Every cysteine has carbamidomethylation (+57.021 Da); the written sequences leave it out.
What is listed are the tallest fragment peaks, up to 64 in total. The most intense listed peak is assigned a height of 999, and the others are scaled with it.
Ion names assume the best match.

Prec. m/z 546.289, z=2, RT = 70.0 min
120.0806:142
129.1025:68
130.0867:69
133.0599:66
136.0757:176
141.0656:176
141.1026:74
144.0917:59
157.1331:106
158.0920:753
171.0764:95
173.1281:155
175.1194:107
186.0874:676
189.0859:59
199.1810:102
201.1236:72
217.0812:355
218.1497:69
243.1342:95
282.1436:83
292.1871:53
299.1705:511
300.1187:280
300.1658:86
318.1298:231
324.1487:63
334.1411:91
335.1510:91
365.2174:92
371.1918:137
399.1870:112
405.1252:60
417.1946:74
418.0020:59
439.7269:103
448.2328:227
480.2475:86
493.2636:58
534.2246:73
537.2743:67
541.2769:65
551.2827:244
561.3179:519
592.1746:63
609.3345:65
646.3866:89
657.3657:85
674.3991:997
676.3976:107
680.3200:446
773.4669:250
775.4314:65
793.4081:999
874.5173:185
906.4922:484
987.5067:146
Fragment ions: 793.4081: y7, 158.0920: a2, 186.0874: b2, 299.1705: b3, 906.4922: y8, 680.3200: y6, 551.2827: y5, 120.0806: imm F, 243.1342: internal LE, 365.2174: y3, 334.1411: internal ADF, 480.2475: y4, 282.1436: b3-17, 201.1236: y2-17, 130.0867: y1-17, 218.1497: y2, 129.1025: y1-18
Putative peptide: NAILEADFAK
Estimated probability: 99%
PTMs: none; Bond coverage: 7 of 9; From protein: Proteasome subunit beta (Psmb7, G3I9D3); Organism: Cricetulus griseus; Observed mass: 1090.563 Da; Stretches of unproven order: N1-A2, A9-K10
Probable second peptide in the scan: TDTVIILCR (2+, m/z 545.80): 175.1194: y1, 217.0812: b2, 318.1298: b3, 335.1510: y2, 417.1946: b4, 448.2328: y3, 561.3179: y4, 674.3991: y5, 773.4669: y6, 874.5173: y7

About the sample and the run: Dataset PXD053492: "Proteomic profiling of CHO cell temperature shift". The specimen is from Cricetulus griseus. Conditions of this sample: strain: CHO-K1 (monoclonal antibody producing); material: cells; medium: SFM-II; treatment: 37 °C (no shift). Digestion: trypsin. The fragmentation method was HCD, and the measurements were made on Orbitrap Eclipse.